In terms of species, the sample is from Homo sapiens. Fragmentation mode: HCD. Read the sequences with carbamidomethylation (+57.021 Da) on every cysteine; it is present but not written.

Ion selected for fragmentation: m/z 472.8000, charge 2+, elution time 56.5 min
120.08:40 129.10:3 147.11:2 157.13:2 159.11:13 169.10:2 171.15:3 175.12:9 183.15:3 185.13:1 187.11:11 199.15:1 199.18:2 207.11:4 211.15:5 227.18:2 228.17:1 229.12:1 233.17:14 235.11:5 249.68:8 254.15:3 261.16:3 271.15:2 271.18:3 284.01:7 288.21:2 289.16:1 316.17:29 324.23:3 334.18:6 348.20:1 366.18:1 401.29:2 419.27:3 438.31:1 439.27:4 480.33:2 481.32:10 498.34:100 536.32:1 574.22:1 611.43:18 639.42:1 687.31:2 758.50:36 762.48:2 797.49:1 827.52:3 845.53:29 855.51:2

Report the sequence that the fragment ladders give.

Converting the precursor at m/z 472.8000 (2+) to neutral mass gives 943.585 Da.

y ladder (C-terminus first), start = water + proton (19.018):
y1 175.12: +156.10 = R
y2 288.21: +113.09 = L/I
y3 401.29: +113.08 = L/I
y4 498.34: +97.05 = P
y5 611.43: +113.09 = L/I
y6 758.50: +147.07 = F
y7 845.53: +87.03 = S
From the final y ion to the whole peptide (MH+): 99.06 = V

Series: b; read from: N-terminus; start: a proton (1.007):
b2 187.11: +186.10 = maybe S + V; order not shown
b3 334.18: +147.07 = F

With a calculated mass of 943.585 Da, VSFIPLLR is the matched peptide. The ladders do not distinguish L from I.

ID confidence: 0.90
Ions assigned:
imm(F): 120.08
a2: 159.11
b2-H2O: 169.10
y1: 175.12
int IP-CO: 183.15
b2: 187.11
int LL-CO: 199.18
int SF-CO: 207.11
int IP: 211.15
int LL: 227.18
int FI-CO: 233.17
int SF: 235.11
y4²⁺: 249.68
int FI: 261.16
y2-NH3: 271.18
y2: 288.21
b3-H2O: 316.17
int IPL: 324.23
b3: 334.18
int SFI: 348.20
y3: 401.29
y4-H2O: 480.33
y4-NH3: 481.32
y4: 498.34
y5: 611.43
y6: 758.50
y7-H2O: 827.52
y7: 845.53